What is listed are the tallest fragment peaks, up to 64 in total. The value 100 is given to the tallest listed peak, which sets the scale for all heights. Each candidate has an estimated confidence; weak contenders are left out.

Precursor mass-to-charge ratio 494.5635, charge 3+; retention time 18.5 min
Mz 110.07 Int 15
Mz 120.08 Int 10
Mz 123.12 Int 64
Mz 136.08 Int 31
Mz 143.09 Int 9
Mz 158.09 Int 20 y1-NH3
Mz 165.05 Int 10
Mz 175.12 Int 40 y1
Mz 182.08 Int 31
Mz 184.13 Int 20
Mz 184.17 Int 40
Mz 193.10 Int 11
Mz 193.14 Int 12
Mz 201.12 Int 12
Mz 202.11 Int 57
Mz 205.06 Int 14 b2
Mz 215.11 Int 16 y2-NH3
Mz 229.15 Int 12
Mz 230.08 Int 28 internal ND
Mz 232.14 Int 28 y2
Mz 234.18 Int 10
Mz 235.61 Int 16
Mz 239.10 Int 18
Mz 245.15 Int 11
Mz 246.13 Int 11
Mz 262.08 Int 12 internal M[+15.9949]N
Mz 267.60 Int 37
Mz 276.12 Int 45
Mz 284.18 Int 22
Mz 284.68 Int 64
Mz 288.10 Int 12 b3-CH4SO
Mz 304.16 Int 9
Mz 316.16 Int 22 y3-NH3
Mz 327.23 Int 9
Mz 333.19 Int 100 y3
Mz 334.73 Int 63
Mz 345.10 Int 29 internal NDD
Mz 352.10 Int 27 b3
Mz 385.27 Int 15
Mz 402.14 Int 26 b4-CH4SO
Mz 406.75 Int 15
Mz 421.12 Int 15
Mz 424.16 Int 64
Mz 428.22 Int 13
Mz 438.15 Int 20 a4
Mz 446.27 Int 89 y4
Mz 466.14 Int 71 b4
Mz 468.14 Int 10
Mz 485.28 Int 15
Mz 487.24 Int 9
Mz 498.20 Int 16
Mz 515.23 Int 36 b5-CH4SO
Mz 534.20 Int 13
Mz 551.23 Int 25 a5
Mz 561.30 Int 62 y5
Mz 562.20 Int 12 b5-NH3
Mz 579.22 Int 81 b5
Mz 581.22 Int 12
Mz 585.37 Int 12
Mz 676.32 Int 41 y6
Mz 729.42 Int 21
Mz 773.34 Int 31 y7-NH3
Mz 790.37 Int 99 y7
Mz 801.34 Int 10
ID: M[+15.9949]GM[+15.9949]NIINDDITGR - high
Chemical formula: C58H100N18O23S2; Monoisotopic mass: 1480.6650 Da; Precursor error: +2.5 ppm; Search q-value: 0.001; Residues whose order the peaks leave open: M1-G2

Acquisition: Protein cleavage by trypsin. Fragmented using HCD.